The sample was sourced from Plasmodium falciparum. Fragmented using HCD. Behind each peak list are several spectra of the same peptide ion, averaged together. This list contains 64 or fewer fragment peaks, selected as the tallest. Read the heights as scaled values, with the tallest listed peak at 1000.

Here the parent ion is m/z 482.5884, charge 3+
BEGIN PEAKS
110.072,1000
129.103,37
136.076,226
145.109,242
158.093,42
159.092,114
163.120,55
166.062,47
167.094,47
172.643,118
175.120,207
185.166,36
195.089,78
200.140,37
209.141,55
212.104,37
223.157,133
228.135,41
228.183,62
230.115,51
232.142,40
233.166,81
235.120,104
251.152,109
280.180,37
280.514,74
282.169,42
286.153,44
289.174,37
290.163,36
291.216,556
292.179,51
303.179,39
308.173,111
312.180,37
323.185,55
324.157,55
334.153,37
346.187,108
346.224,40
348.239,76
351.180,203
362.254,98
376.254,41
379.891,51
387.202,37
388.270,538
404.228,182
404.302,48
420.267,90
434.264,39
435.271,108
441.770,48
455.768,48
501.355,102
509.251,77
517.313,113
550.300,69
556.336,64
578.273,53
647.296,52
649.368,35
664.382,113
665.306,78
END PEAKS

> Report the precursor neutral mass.
With 1.00728 as the proton mass, (m/z − 1.00728) × 3 = 1444.743 Da.

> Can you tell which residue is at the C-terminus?
That is arginine (R).

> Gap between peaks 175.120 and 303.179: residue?
The match is glutamine (Q): gap 128.059, residue mass 128.059.

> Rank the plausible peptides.
[iTRAQ4plex]-SNYSSVFITQR (0.99)

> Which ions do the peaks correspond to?
145.109 [intact tag], 136.076 [imm(Y)], 175.120 [y1], 404.228 [y3], 664.382 [y5], 517.313 [y4], 346.187 [b2], 665.306 [b5-H2O], 509.251 [b3], 578.273 [b4-H2O], 286.153 [y2-NH3], 158.093 [y1-NH3], 232.142 [b1], 303.179 [y2], 387.202 [y3-NH3]

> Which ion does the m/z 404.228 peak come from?
m/z 404.228 is identified as y3, representing the last 3 residues (TQR), charge 1+.

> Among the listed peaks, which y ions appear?
y1, y2, y3, y4 and y5.

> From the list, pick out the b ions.
b1, b2 and b3.